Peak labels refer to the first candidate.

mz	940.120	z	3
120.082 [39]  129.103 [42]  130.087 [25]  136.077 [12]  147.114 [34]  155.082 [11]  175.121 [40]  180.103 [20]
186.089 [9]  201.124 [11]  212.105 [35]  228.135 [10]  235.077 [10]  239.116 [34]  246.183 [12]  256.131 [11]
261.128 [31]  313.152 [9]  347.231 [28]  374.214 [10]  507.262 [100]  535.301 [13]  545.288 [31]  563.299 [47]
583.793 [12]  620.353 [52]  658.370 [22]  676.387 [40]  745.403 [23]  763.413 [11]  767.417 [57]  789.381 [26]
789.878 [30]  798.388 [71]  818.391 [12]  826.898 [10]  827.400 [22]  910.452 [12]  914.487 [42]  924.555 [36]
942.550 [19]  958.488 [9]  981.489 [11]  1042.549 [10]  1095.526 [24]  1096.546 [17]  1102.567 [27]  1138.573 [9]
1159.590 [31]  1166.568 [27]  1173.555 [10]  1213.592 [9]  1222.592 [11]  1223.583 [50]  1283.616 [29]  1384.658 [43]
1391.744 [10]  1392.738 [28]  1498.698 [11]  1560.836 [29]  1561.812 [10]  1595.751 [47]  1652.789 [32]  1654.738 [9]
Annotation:
| m/z | ion |
|---|---|
| 147.114 | y1 +K |
| 246.183 | y2 +V |
| 347.231 | y3 +T |
| 507.262 | y4 +C[Carbamidomethyl] |
| 620.353 | y5 +I |
| 767.417 | y6 +F |
| 914.487 | y7 +F |
| 1042.549 | y8 +Q |
| 1283.616 | y11 +N[Ammonia-loss]GS |
| 1384.658 | y12 +T |
| 1498.698 | y13 +N |
| 1595.751 | y14 +P |
| 798.388 | y14++ |
| 1652.789 | y15 +G |
| 826.898 | y15++ |
| 1213.592 | y23++ |
| 239.116 | b2 +HT |
| 563.299 | b6 |
| 676.387 | b7 +L |
| 763.413 | b8 +S |
| 910.452 | b9 +M[Oxidation] |
| 981.489 | b10 +A |
| 1095.526 | b11 +N |
| 1166.568 | b12 +A |
| 583.793 | b12++ |
| 1223.583 | b13 +G |
| 129.103 | y1-H2O |
| 130.087 | y1-NH3 |
| 789.381 | y14-H2O++ |
| 789.878 | y14-NH3++ |
| 818.391 | y15-NH3++ |
| 545.288 | b6-H2O |
| 658.370 | b7-H2O |
| 745.403 | b8-H2O |
| 1102.567 | b12-CH4SO |
| 1159.590 | b13-CH4SO |
| 535.301 | a6 |
| 1138.573 | a12 |
| 155.082 | internal-GP |
| 186.089 | internal-AN |
| 201.124 | internal-LS |
| 212.105 | internal-PN |
| 235.077 | internal-SM[Oxidation] |
| 256.131 | internal-TGP |
| 313.152 | internal-PNT |
| 120.082 | imm F |
ID: HTGPGILSM[Oxidation]ANAGPNTN[Ammonia-loss]GSQFFIC[Carbamidomethyl]TVK
Estimated confidence: 0.60
Other possibilities: HTGPGILSM[Oxidation]ANAGPN[Ammonia-loss]TNGSQFFIC[Carbamidomethyl]TVK (confidence 0.05); HTGPGILSM[Oxidation]ANAGPNTNGSQ[Ammonia-loss]FFIC[Carbamidomethyl]TVK (confidence 0.05); anything else (confidence 0.30)
Measured neutral mass: 2817.338 Da

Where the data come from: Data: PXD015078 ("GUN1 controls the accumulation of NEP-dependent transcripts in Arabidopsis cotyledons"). The material is from Arabidopsis thaliana. Sample conditions: strain: Col-0; genotype: wild type; material: seedlings (cotyledons); treatment: none (no lincomycin); time: 6 days after sowing; extract: soluble protein fraction. Proteolysis was carried out with trypsin. Note that the instrument was Q Exactive.